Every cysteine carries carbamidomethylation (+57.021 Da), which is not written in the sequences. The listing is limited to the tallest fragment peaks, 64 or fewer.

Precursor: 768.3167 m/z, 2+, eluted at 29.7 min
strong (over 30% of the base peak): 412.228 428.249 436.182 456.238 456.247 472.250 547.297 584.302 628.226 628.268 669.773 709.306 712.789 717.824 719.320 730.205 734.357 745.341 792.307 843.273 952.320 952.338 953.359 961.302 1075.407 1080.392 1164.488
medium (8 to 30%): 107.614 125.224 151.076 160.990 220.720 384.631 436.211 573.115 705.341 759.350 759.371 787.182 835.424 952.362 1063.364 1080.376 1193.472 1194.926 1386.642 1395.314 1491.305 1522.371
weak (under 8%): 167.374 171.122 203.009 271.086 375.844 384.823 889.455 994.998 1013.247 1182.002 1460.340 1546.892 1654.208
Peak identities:
* 456.247 = b4
* 719.320 = parent-H3PO4^2
* 584.302 = b5
* 428.249 = a4
* 792.307 = y5
* 952.338 = y6
* 436.182 = y3
* 1080.392 = y7
* 1193.472 = y8
* 1063.364 = y7-NH3
Best match: LDNLQCLY[Phospho]CEK (prob. 0.99)
Modified residues: phosphorylation on Y8 | Formula: C61H99N16O24PS2 | Theoretical neutral mass: 1534.6197 Da | Error: -0.6 ppm | Matched intensity: 26% | Bond coverage: 5 of 10 | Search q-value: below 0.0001 | Order not shown by the fragments: L1-N3, L7-Y8, C9-K11

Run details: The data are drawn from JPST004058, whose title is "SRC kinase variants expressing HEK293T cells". The origin of the sample is Homo sapiens. Sample details: strain: HEK293T; material: cell lysate; extract: TiO2 phosphopeptide enrichment. Proteolytic enzyme: trypsin.